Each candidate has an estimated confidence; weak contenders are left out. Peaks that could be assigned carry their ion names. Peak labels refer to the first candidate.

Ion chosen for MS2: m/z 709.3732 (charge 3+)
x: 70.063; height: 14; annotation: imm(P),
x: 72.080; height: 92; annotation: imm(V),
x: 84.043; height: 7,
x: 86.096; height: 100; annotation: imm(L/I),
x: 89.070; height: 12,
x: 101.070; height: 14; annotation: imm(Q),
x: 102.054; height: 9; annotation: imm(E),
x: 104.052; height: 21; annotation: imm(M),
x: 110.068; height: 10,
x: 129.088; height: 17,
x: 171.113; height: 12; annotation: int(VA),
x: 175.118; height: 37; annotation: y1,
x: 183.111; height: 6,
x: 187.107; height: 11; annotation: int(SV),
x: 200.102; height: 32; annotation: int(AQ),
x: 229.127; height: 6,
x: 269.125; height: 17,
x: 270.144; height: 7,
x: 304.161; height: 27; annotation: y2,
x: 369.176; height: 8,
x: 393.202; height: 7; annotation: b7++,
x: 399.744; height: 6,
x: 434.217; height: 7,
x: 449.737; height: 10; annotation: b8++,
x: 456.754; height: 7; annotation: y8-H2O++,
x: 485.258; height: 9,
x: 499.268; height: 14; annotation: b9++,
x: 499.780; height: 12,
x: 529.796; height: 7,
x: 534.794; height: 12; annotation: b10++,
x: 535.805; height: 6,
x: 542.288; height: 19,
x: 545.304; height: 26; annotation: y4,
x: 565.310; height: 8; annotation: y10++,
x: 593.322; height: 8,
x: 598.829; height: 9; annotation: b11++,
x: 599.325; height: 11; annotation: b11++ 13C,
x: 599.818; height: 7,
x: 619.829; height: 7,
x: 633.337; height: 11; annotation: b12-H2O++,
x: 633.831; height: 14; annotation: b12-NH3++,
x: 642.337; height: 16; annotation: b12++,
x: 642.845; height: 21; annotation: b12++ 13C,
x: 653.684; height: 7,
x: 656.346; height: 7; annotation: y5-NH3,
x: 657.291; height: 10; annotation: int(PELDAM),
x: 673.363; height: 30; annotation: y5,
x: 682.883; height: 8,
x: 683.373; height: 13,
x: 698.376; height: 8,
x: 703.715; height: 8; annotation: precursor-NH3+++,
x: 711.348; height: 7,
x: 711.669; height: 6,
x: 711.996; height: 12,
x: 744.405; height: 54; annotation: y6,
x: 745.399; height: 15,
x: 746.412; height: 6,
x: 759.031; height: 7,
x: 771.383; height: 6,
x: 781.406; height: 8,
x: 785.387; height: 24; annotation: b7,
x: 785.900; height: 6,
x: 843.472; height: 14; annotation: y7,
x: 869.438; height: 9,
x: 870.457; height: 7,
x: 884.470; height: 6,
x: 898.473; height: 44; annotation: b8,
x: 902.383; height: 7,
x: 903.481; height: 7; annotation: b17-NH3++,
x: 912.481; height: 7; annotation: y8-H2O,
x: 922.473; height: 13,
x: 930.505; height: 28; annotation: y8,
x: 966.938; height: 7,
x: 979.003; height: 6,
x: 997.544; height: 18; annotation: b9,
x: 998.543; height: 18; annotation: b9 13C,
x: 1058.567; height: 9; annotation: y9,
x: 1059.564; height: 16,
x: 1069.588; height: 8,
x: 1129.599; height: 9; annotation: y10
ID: KPELDAMLVAQSVAQQLER (confident, 99%)
Molecular formula: C91H156N26O30S
Theoretical neutral mass: 2125.1201 Da
Precursor mass error: -10.5 ppm
Share of listed intensity explained: 69%
Cleavages seen: 11 of 18
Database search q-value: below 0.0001
Organism: Pseudomonas putida

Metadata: Sampled organism(s): Pseudomonas putida KT2440. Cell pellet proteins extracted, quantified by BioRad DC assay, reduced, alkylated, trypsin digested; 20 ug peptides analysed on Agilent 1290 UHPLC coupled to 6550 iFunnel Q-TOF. Recorded for this sample: strain: KT2440; material: cell pellet; time: 10 hours. Protease: trypsin. The mass spectrometer was 6550 iFunnel Q-TOF LC/MS.